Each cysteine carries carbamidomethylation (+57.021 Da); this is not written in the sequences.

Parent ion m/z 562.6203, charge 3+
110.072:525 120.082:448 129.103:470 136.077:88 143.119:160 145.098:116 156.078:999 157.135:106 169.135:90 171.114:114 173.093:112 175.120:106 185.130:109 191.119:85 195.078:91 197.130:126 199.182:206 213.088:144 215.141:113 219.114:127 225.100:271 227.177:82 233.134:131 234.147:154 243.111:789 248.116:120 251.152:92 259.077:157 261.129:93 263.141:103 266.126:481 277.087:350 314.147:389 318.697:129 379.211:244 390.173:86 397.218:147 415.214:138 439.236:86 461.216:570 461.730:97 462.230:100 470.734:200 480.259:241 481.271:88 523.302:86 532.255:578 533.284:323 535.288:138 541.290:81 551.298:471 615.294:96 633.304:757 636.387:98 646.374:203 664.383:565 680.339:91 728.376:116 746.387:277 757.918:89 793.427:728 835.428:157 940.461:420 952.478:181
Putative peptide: GAHLTALEM[Oxidation]LTAFASH [99%]
Molecular formula: C74H116N20O23S
From protein: Large ribosomal subunit protein mL53 (MRPL53, Q96EL3)
Position in protein: 78-93
Neutral mass: 1684.839 Da
Order taken from the database: G1-H3
Fragment annotation: Imm-H 110.07; Imm-F 120.08; internal TA-CO 145.10; y1 156.08; internal AL-CO 157.14; internal TA 173.09; internal AL 185.13; internal AF-CO 191.12; internal LT-H2O 197.13; internal LT 215.14; internal AF 219.11; y2-H2O 225.10; internal M[Oxidation]L-CO 233.13; y2 243.11; b3-H2O 248.12; internal HL 251.15; internal EM[Oxidation]-H2O 259.08; internal M[Oxidation]L 261.13; b3 266.13; internal EM[Oxidation] 277.09; y3 314.15; b4 379.21; internal LEM[Oxidation] 390.17; b8++ 397.22; y4 461.22; b9-H2O++ 461.73; b9-H2O++ M+1 462.23; b9++ 470.73; b5 480.26; a6 523.30; y5 532.26; b6-H2O 533.28; prec-CH4SO+++ 541.29; b6 551.30; y6-H2O 615.29; y6 633.30; a7 636.39; b7-H2O 646.37; b7 664.38; y7-H2O 728.38; y7 746.39; b8 793.43; b9 940.46

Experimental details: The sample was obtained from Homo sapiens. Fragmentation | HCD.